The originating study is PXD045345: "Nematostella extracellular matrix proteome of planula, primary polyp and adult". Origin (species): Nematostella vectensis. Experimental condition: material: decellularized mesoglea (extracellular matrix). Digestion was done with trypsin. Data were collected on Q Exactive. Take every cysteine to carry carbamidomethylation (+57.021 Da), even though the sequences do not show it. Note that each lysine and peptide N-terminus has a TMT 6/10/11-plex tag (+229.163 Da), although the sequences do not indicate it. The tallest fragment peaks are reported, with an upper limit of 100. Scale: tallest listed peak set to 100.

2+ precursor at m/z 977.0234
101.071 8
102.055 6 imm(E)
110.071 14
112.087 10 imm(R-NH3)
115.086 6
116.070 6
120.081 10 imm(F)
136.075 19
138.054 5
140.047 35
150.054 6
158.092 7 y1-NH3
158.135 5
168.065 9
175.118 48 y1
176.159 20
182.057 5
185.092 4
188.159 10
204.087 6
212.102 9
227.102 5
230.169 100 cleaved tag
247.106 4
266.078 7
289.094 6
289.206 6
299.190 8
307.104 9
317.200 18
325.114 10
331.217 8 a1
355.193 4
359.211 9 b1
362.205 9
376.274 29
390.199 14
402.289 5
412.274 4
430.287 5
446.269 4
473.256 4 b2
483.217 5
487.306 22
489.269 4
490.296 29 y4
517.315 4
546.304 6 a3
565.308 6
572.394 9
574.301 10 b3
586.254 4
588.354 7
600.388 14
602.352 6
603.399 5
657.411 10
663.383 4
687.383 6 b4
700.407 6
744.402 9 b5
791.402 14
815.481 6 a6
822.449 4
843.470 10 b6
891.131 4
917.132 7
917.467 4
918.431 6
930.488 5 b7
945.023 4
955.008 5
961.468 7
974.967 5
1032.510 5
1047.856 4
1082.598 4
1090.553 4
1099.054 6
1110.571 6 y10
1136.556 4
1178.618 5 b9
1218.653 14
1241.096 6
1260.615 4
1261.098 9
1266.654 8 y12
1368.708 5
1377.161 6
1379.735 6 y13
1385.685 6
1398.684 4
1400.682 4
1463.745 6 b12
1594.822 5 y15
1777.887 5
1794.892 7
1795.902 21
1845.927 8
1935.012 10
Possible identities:
* ENTLGVSFTGLDTTLR - 99%
PTMs: only the fixed ones
Chemical formula: C82[13C]4H142N21[15N]O29
Share of listed intensity explained: 34%
Bonds covered: 10 of 15
From protein: Uncharacterized protein (NEMVEDRAFT_v1g248472, A7T185)
Species: Nematostella vectensis
Measured neutral mass: 1952.032 Da